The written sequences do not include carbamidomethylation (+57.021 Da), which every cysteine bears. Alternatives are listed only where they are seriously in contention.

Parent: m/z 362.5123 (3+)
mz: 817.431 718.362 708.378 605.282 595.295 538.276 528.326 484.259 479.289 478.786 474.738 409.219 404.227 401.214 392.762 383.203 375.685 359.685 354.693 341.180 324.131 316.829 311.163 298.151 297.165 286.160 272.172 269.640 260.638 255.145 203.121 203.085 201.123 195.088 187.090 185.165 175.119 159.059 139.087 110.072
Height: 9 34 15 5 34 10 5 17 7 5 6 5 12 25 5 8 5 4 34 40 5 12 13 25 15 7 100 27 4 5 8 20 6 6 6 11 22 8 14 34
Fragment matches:
ion	m/z
y2	272.172
precursor-CH4SO(3+)	341.180
y5	595.295
y6(2+)	354.693
immonium H	110.072
y4(2+)	269.640
y5(2+)	298.151
y3	401.214
y1	175.119
b5-CH4SO	484.259
y6	708.378
y7(2+)	404.227
y4	538.276
y3-H2O	383.203
int(GH)	195.088
int(GHE)	324.131
y2-NH3	255.145
y4-H2O(2+)	260.638
Peptide call: M[Oxidation]MVLGHEPR
ID confidence: low
Other candidates: MM[Oxidation]VLGHEPR, very low
Species: Homo sapiens
Measured neutral mass: 1084.515 Da

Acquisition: This one is from Homo sapiens. The data were collected using HCD fragmentation.